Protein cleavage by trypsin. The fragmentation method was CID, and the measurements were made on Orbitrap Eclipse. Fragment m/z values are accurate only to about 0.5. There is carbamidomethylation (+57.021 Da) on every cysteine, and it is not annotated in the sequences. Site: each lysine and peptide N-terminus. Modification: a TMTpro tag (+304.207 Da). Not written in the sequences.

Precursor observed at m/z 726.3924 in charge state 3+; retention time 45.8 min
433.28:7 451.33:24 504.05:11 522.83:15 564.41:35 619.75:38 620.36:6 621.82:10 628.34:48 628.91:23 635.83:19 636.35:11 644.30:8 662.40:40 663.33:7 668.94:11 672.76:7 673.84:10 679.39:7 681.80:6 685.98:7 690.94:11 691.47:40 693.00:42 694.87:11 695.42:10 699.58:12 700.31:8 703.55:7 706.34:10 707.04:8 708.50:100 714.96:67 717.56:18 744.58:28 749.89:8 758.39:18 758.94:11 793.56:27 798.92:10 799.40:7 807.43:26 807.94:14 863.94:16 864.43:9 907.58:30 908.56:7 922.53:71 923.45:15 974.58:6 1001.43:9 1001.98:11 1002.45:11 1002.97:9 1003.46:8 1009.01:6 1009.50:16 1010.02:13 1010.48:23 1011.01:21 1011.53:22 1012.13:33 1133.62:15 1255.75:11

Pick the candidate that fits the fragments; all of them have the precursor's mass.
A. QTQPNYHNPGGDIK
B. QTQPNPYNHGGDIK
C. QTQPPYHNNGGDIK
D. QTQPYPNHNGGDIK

D, that is, QTQPYPNHNGGDIK. b and y ion matches: 13 for A, 14 for B, 14 for C and 19 for D.

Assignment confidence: near certain
Assignments: y(1) (451.33) | y(2) (564.41) | y(3) (679.39) | y(5) (793.56) | y(6) (907.58) | y(7)++ (522.83) | y(9) (1255.75) | y(9)++ (628.34) | y(11)++ (758.39) | b(1) (433.28) | b(3) (662.40) | b(5) (922.53) | b(7) (1133.62) | b(8)++ (635.83) | b(9)++ (693.00) | b(12)++ (807.43) | b(3)-H2O (644.30) | b(13)++ or y(13)-H2O++ (863.94) | b(3) isotope (663.33) | y(6) isotope (908.56) | b(5) isotope (923.45)